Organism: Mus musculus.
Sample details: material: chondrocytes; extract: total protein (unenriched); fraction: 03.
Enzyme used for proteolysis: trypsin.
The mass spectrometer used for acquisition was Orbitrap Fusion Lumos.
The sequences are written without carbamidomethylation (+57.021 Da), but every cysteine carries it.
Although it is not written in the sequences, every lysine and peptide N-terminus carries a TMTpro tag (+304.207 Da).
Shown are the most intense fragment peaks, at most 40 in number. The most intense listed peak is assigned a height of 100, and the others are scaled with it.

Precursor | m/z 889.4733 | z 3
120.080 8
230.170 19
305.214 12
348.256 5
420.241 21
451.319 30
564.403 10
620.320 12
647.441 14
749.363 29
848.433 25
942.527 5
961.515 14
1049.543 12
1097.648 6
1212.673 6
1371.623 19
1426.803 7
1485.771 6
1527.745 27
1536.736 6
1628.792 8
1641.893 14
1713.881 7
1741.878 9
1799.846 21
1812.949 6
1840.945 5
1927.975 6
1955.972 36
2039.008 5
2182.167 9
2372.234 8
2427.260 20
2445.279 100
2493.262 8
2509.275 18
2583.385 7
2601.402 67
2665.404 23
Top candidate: DAEEVISQTIDTIVDM(+15.99)IK, carrying a sodium ion in place of a proton (+21.982 Da) at an undetermined site (90%)
Source protein: Collagen alpha-1(VI) chain (Col6a1, Q04857)
Protein positions: 222-239
Protein's organism: Mus musculus
Observed mass: 2665.398 Da
Identified fragments: b15 1955.972, y1 451.319, b4 749.363, b11 1527.745, b5 848.433, b1 420.241, y3-CH4SO 647.441, b6 961.515, y12-CH4SO 1641.893, b3 620.320, cleaved tag 305.214, y2 564.403, b13 1741.878, b12 1628.792, a13 1713.881, y10-CH4SO 1426.803, a15 1927.975, a14 1812.949, y8-CH4SO 1212.673, b14 1840.945, b16-CH4SO 2039.008